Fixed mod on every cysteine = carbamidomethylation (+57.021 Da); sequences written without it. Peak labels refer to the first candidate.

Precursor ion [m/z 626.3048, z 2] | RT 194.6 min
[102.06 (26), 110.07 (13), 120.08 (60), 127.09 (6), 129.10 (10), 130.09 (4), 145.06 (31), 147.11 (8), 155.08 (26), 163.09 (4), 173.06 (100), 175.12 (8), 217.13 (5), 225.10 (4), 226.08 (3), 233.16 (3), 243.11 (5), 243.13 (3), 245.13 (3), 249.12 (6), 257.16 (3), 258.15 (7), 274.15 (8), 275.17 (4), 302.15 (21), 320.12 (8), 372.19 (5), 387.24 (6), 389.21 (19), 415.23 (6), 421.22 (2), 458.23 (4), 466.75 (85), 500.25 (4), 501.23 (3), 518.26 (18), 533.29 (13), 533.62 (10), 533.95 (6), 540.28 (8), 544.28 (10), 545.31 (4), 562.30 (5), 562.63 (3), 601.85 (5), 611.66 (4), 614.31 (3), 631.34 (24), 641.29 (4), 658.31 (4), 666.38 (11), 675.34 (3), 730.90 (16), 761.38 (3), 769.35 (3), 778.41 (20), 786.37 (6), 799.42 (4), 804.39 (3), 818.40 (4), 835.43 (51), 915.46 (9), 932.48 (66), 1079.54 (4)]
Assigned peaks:
y1 +K 147.11
y2 +Q 275.17
y3 +N 389.21
y4 +E 518.26
y5 +L 631.34
y6 +F 778.41
y7 +G 835.43
y8 +P 932.48
y8 2+ 466.75
y9 +F 1079.54
y9 2+ 540.28
b1 +[+43.0058]-E 173.06
b2 +F 320.12
y1-H2O 129.10
y1-NH3 130.09
y2-H2O 257.16
y2-NH3 258.15
y3-NH3 372.19
y4-H2O 500.25
y4-NH3 501.23
y5-NH3 614.31
y6-NH3 761.38
y7-NH3 818.40
y8-NH3 915.46
y8-NH3 2+ 458.23
a1 145.06
int(PG-CO) 127.09
int(PG) 155.08
int(FP-CO) 217.13
int(NQ) 243.11
int(LE) 243.13
int(FP) 245.13
int(FPG) 302.15
int(PGFL) 415.23
int(PGFLE) 544.28
immonium E 102.06
immonium F 120.08
Sequences that fit:
#1 [+43.0058]-EFPGFLENQK (confidence 99%)
Mods: carbamylation on the N-terminus; Explained intensity: 81%; Bonds covered: 9 of 9; Source protein: Protein S100-A10 (S100A10, P60903); Protein's organism: Homo sapiens; Stretches of unproven order: none

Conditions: Sample source (organism): Homo sapiens. Sample conditions: material: cell line; strain: SNU119. Digest: trypsin. Which fragmentation method? HCD.